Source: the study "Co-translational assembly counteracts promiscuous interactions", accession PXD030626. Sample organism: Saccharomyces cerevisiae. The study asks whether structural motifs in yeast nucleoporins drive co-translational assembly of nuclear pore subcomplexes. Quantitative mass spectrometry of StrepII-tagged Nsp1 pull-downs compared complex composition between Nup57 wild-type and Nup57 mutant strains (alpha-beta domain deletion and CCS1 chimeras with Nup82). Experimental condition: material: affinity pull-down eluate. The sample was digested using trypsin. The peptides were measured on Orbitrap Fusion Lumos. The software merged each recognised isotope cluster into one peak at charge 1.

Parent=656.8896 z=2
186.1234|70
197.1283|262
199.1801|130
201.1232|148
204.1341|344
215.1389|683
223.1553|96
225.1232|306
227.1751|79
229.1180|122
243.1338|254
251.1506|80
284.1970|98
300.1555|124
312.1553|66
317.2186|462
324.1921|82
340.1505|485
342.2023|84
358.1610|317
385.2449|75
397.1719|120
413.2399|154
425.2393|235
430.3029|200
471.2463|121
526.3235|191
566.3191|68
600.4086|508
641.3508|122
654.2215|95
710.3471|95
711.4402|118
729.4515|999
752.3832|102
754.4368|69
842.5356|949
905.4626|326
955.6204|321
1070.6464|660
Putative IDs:
* ELDLLEGLILGK	high, 99%
Error: -0.2 ppm
Backbone bonds with an ion: 8 of 11
Protein: HDA1 complex subunit 2 (HDA2, Q06629)
Neutral mass: 1311.765 Da
Peak assignments:
186.1234  y2-H2O
199.1801  LL-CO internal
201.1232  LD-CO internal
204.1341  y2
215.1389  a2
225.1232  b2-H2O
227.1751  LL internal
229.1180  LD internal
243.1338  b2
284.1970  GLI internal
300.1555  LEG internal
317.2186  y3
340.1505  b3-H2O
342.2023  LDL internal
358.1610  b3
413.2399  LLEG internal
430.3029  y4
471.2463  b4
566.3191  b5-H2O
600.4086  y6
711.4402  y7-H2O
729.4515  y7
752.3832  b7-H2O
842.5356  y8
955.6204  y9
1070.6464  y10